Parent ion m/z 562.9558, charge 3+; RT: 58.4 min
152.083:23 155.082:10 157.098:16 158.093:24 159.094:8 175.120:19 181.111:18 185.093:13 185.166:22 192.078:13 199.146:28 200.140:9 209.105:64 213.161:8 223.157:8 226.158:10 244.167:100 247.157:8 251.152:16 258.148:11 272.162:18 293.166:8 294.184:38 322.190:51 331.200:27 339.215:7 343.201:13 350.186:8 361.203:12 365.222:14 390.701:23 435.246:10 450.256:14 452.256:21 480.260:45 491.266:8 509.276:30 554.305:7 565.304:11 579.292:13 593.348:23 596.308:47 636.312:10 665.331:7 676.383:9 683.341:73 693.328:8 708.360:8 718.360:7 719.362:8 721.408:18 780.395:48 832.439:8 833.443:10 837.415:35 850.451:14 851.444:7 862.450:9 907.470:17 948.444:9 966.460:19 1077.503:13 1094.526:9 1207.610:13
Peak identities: 294.184 y2, 365.222 y3, 452.256 y4, 509.276 y5, 596.308 y6, 683.341 y7, 780.395 y8, 390.701 y8^2, 837.415 y9, 966.460 y10, 1094.526 y11, 1207.610 y12, 708.360 y14^2, 272.162 b2, 343.201 b3, 480.260 b4, 593.348 b5, 721.408 b6, 361.203 b6^2, 850.451 b7, 907.470 b8, 491.266 y5-18, 665.331 y7-18, 948.444 y10-18, 1077.503 y11-17, 832.439 b7-18, 244.167 a2, 155.082 internal-GP, 157.098 internal-PS-28, 181.111 internal-AH-28, 185.093 internal-PS, 209.105 internal-AH, 223.157 internal-HL-28, 251.152 internal-HL, 322.190 internal-LAH
Plausible peptides:
1. (cam)-TLAHLQEGPSSGSAFK (prob. 0.65)
2. something unlisted (prob. 0.35)

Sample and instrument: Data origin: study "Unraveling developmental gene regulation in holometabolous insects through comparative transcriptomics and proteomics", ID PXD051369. Biological source: Bombyx mori. Experimental condition: material: whole animal; time: egg, freshly laid (white); stage: egg. Protein digestion was performed with trypsin. Fragmentation was carried out by HCD, with Orbitrap Exploris 480 as the instrument.